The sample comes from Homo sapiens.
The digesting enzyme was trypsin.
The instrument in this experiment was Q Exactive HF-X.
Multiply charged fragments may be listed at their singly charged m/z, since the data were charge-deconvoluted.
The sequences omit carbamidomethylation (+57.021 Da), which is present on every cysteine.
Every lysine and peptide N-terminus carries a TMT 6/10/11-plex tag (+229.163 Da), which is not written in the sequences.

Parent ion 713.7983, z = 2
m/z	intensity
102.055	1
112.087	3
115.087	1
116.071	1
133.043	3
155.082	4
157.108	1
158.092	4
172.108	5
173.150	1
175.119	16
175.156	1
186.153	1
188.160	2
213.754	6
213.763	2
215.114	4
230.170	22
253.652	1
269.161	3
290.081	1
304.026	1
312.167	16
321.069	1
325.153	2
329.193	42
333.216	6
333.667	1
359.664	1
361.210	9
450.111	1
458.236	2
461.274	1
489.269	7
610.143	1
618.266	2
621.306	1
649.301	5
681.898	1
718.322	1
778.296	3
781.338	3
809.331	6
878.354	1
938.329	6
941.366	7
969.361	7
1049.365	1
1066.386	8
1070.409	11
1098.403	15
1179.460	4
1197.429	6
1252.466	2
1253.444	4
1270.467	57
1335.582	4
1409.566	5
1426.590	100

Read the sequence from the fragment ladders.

Neutral precursor mass: 1425.582 Da, from m/z 713.7983 at charge 2+.

The y ladder begins at 19.018 (water plus a proton) and is read from the C-terminus:
y1 175.119: +156.101 = R
y3 329.193: +154.074 = a gap consistent with G + P
y4 458.236: +129.043 = E
y5 618.266: +160.030 = C(+57.02)
y6 778.296: +160.030 = C(+57.02)
y7 938.329: +160.033 = C(+57.02)
y8 1066.386: +128.057 = Q
From the last y ion to the intact peptide (MH+): 360.20 = M with the terminal +229.16

b series | from N-terminus | start H+ (1.007):
b1 361.210: +360.203 = M with the terminal +229.16
b2 489.269: +128.059 = Q
b3 649.301: +160.032 = C(+57.02)
b4 809.331: +160.030 = C(+57.02)
b5 969.361: +160.030 = C(+57.02)
b6 1098.403: +129.042 = E
How far from the last b ion to MH+ minus water? 310.18 = a gap (residues unknown)

Putting the steps together: MQCCCE<154.074>R. This is not a full sequence.

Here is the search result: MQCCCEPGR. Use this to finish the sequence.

154.074 = PG (calculated 154.074)
Whole peptide: calculated 1425.582 Da, measured 1425.582.

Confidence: 99%
Fragment assignments:
| m/z | ion |
|---|---|
| 102.055 | E immonium |
| 112.087 | R-NH3 immonium |
| 133.043 | C(cam) immonium |
| 157.108 | y1-H2O |
| 158.092 | y1-NH3 |
| 175.119 | y1 |
| 215.114 | y2-NH3 |
| 230.170 | tag ion |
| 312.167 | y3-NH3 |
| 329.193 | y3 |
| 333.216 | a1 |
| 361.210 | b1 |
| 450.111 | internal CCE |
| 458.236 | y4 |
| 461.274 | a2 |
| 489.269 | b2 |
| 610.143 | internal CCCE |
| 618.266 | y5 |
| 621.306 | a3 |
| 649.301 | b3 |
| 778.296 | y6 |
| 781.338 | a4 |
| 809.331 | b4 |
| 938.329 | y7 |
| 941.366 | a5 |
| 969.361 | b5 |
| 1049.365 | y8-NH3 |
| 1066.386 | y8 |
| 1070.409 | a6 |
| 1098.403 | b6 |
| 1426.590 | precursor |